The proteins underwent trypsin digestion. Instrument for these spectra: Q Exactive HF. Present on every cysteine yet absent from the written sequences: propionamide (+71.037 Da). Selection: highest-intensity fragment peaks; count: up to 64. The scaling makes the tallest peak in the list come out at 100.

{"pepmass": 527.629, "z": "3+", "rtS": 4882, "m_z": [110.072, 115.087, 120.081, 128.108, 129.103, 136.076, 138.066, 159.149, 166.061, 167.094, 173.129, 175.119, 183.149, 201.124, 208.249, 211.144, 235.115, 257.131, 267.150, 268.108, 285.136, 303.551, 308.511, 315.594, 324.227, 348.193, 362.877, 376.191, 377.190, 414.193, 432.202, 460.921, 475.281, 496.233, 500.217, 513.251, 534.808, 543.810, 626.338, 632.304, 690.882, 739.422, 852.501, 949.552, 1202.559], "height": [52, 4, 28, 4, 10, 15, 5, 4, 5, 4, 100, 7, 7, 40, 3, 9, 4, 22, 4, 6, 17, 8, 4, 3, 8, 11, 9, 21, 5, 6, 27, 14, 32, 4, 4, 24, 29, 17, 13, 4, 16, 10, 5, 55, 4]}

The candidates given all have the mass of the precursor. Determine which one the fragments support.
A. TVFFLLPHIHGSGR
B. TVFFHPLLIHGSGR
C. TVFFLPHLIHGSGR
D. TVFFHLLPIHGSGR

B, peptide TVFFHPLLIHGSGR.

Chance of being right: 0.99
Peak annotations: imm. H = 110.072, imm. F = 120.081, a2 = 173.129, y1 = 175.119, int PL-CO = 183.149, b2 = 201.124, int PL = 211.144, y5++ = 257.131, int FH = 285.136, int PLL = 324.227, b3 = 348.193, y4 = 376.191, int FFH = 432.202, y12+++ = 460.921, y9++ = 475.281, y5-NH3 = 496.233, y5 = 513.251, b9++ = 534.808, y10++ = 543.810, y6 = 626.338, y12++ = 690.882, y7 = 739.422, y8 = 852.501, y9 = 949.552